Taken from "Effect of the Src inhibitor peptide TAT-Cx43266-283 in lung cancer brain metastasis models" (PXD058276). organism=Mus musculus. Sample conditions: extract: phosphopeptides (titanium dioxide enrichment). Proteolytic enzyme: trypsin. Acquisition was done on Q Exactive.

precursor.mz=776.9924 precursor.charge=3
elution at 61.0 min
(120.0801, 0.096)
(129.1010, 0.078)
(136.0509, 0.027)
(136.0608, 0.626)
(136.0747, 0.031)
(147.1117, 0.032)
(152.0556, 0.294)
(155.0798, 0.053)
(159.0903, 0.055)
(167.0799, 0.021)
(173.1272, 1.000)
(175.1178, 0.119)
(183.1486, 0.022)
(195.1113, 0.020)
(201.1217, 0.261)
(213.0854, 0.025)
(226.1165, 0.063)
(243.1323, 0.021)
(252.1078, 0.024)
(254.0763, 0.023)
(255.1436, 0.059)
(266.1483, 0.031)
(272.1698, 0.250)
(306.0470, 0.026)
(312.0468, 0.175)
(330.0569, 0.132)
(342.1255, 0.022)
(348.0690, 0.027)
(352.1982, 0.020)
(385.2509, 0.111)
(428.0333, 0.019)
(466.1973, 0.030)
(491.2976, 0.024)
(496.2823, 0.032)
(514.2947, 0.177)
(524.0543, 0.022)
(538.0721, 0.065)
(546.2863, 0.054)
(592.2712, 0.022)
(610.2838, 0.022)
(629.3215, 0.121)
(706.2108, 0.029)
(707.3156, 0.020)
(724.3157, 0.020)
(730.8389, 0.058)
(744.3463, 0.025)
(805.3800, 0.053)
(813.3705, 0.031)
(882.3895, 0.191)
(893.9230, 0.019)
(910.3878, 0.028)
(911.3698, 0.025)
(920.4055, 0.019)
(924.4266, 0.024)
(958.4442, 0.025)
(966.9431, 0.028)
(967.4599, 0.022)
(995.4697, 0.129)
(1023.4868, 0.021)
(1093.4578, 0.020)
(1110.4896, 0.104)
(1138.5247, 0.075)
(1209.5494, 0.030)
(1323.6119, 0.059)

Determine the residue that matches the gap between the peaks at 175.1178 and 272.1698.
Peak-to-peak difference 97.0520; matches proline (P), residue mass 97.0528.

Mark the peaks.
y(1) +R 175.1178
y(2) +P 272.1698
y(3) +L 385.2509
y(4) +E 514.2947
y(5) +D 629.3215
y(6) +D 744.3463
b(2) +SL 201.1217
b(8) 924.4266
b(10) +VD 1138.5247
y(2)-NH3 255.1436
y(4)-H2O 496.2823
y(7)-H3PO4 813.3705
y(9)-H3PO4 1093.4578
a(2) 173.1272
internal LE 243.1323
internal HN 252.1078
internal TLH 352.1982
internal HNVD 466.1973

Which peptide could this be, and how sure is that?
SLEETLHNVDLS(+79.97)S(+79.97)DDELPR
Probability correct: 99%

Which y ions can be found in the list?
y1, y2, y3, y4, y5 and y6.

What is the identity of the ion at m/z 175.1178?
Assignment for m/z 175.1178: y(1), i.e. the last residue (R), charge 1+.

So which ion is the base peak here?
m/z 173.1272 is identified as a(2), representing the first 2 residues (SL), charge 1+, minus CO.